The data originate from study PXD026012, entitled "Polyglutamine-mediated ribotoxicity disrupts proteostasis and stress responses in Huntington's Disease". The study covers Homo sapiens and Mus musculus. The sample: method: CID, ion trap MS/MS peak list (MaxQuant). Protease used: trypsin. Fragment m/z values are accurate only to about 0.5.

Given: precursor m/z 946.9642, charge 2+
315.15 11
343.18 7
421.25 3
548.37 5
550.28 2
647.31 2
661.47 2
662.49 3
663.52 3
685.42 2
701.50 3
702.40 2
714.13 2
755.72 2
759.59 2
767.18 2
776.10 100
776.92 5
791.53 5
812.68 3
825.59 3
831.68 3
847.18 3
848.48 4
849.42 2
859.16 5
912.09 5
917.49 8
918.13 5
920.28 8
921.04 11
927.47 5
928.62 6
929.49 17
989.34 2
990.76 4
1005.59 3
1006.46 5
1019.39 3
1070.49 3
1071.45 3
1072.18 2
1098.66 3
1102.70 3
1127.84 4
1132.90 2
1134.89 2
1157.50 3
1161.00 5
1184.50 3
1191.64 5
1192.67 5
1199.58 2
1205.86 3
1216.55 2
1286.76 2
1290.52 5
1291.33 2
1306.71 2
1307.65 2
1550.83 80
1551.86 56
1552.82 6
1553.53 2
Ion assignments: y3 +FVR = 421.25 | y4 +E = 550.28 | y5 +L = 663.52 | y6 +Q = 791.53 | y10 = 1191.64 | y11 +D = 1306.71 | y13 +PF = 1550.83 | y13²⁺ = 776.10 | y14²⁺ +V = 825.59 | b2 +[Carbamidomethyl]-WV = 343.18 | b6 = 759.59 | b8 +DD = 989.34 | b9 +I = 1102.70 | a2 = 315.15 | y10 13C = 1192.67 | y11 13C = 1307.65 | y13 13C = 1551.86
Possible peptides:
#1 [Carbamidomethyl]-WVPFDGDDIQLEFVR [90%]
Mods: carbamidomethylation on the N-terminus
Chemical formula: C88H125N21O26
Error: +1.8 ppm
Share of listed intensity explained: 61%
Precursor neutral mass: 1891.914 Da
Residues whose order the peaks leave open: P3-F4, F13-R15